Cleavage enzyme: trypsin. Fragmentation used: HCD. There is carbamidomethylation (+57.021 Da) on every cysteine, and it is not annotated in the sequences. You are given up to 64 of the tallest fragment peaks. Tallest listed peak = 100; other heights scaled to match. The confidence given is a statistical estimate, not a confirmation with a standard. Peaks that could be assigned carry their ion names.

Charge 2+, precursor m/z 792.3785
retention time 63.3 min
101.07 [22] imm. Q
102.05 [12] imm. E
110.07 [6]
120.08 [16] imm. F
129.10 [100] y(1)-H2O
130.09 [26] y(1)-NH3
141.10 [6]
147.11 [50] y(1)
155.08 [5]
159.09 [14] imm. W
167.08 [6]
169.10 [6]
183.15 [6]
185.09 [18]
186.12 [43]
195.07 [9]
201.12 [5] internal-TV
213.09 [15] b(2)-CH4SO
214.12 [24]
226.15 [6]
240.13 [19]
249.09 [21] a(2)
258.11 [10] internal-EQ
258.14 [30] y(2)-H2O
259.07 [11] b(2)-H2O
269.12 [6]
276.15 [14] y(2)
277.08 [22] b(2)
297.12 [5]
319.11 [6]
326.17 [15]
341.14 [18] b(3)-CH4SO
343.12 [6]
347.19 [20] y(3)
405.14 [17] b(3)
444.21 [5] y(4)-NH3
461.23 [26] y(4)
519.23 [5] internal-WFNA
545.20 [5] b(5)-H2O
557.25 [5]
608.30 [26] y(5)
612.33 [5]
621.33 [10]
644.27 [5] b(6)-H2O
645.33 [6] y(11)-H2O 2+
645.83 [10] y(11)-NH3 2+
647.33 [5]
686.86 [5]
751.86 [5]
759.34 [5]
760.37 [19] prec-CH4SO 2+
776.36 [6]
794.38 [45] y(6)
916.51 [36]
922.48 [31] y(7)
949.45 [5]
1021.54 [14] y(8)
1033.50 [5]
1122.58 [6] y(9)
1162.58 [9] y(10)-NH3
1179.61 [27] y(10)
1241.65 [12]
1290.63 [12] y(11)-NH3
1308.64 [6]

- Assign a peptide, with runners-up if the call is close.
  - M[Oxidation]EQGTVKWFNAEK (99%)

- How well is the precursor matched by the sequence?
  The theoretical value, m/z 792.3798, yields a relative error of -1.6 ppm.

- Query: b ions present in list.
  b2 and b3.